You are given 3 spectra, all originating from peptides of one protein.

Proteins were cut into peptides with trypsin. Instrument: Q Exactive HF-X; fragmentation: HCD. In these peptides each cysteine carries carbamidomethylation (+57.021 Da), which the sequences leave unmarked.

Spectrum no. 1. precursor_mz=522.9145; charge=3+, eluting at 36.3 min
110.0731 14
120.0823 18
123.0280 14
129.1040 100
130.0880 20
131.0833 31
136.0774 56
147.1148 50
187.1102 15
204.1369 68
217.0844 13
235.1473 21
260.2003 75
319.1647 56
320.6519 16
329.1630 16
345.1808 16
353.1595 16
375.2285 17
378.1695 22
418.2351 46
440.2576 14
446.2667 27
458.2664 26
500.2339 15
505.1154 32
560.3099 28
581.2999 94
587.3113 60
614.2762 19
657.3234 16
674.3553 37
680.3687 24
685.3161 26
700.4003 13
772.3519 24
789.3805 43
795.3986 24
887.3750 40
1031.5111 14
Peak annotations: imm H = 110.0731; imm F = 120.0823; y1-H2O = 129.1040; y1-NH3 = 130.0880; a2 = 131.0833; imm Y = 136.0774; y1 = 147.1148; y2-NH3 = 187.1102; y2 = 204.1369; y3 = 319.1647; b4 = 353.1595; internal DVY = 378.1695; y4 = 418.2351; b5 = 500.2339; y5 = 581.2999; b6 = 614.2762; a7 = 657.3234; y6 = 680.3687; b7 = 685.3161; b8 = 772.3519; y7 = 795.3986; b9 = 887.3750
Plausible peptides: {"SAGHFNASDVYVDGK": "good"}

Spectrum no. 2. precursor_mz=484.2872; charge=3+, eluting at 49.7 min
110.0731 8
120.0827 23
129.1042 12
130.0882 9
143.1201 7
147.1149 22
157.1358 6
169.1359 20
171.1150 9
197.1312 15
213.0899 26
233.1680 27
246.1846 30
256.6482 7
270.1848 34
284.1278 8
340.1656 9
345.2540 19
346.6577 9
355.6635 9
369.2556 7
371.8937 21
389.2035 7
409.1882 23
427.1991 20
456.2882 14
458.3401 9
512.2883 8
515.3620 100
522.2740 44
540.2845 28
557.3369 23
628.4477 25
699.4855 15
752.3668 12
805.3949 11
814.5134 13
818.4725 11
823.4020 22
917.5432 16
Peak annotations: imm H = 110.0731; y1-H2O = 129.1042; y1-NH3 = 130.0882; internal LG-CO = 143.1201; y1 = 147.1149; internal LG = 171.1150; internal PD = 213.0899; y2 = 246.1846; internal GIV = 270.1848; internal PDA = 284.1278; b3 = 340.1656; y3 = 345.2540; internal GIVV = 369.2556; b4-H2O = 409.1882; b4 = 427.1991; y9 2+ = 456.2882; y4 = 458.3401; a5 = 512.2883; y5 = 515.3620; b5-H2O = 522.2740; b5 = 540.2845; y6 = 628.4477; y7 = 699.4855; b7 = 752.3668; b8-H2O = 805.3949; y8 = 814.5134; b8 = 823.4020
Plausible peptides: {"TTHSIPDALGIVVK": "firm"}

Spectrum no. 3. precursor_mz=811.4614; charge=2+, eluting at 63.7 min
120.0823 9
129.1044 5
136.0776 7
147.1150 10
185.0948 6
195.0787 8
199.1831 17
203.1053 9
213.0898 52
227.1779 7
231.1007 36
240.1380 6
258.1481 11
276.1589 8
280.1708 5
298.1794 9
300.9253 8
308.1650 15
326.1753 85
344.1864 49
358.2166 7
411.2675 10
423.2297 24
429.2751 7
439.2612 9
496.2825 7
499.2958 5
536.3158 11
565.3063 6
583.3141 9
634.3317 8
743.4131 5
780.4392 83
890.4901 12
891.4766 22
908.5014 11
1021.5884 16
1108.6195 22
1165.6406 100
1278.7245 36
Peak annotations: imm F = 120.0823; y1-H2O = 129.1044; y1 = 147.1150; internal II-CO = 199.1831; a2 = 203.1053; b2-H2O = 213.0898; internal II = 227.1779; b2 = 231.1007; y2-H2O = 258.1481; y2 = 276.1589; b3-H2O = 326.1753; b3 = 344.1864; internal PFL = 358.2166; y3 = 423.2297; b4-H2O = 439.2612; b5-H2O = 496.2825; y4 = 536.3158; internal PFLFE = 634.3317; y6 = 780.4392; y7-H2O = 890.4901; y7-NH3 = 891.4766; y7 = 908.5014; y8 = 1021.5884; y9 = 1108.6195; y10 = 1165.6406; y11 = 1278.7245
Plausible peptides: {"ETIIGSLQPFLFEK": "good"}

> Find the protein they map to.
Ribonuclease J (rnj, A0A2R8A0Y3, Carnobacterium divergens).

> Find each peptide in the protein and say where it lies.
TTHSIPDALGIVVK (141-154), SAGHFNASDVYVDGK (432-446), ETIIGSLQPFLFEK (529-542).

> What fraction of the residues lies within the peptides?
8% of the sequence (43 out of 556 residues).